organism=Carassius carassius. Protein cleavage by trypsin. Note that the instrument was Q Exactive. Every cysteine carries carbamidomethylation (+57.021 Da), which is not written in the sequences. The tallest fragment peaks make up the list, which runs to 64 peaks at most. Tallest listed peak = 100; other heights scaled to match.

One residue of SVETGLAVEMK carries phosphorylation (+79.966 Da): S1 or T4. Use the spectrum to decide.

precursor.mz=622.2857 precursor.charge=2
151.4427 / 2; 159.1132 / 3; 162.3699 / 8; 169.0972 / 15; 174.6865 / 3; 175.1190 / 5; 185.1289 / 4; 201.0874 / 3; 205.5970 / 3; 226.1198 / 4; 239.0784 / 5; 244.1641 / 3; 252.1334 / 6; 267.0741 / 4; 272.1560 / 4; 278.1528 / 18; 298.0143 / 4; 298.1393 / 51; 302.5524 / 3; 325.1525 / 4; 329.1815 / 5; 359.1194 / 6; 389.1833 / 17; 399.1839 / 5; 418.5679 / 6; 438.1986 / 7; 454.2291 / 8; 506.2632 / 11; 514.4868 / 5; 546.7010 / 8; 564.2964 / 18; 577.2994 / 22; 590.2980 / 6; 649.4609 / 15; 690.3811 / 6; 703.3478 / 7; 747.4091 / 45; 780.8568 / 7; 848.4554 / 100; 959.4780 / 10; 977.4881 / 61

With the modification on S1 there is a fit to b2+ at 267.0741, y8+ at 848.4554 and y9+ at 977.4881; with it on T4 there is not. The answer is S1, corresponding to S(ph)VETGLAVEMK.

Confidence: high, 99%
Annotated peaks: 278.1528: y2+ +MK; 506.2632: y4+ +VE; 577.2994: y5+ +A; 690.3811: y6+ +L; 747.4091: y7+ +G; 848.4554: y8+ +T; 977.4881: y9+ +E; 267.0741: b2+ +S(ph)V; 389.1833: y3-H2O+; 959.4780: y9-H2O+; 169.0972: b2-H3PO4+; 298.1393: b3-H3PO4+; 399.1839: b4-H3PO4+; 239.0784: a2+; 185.1289: internal-LA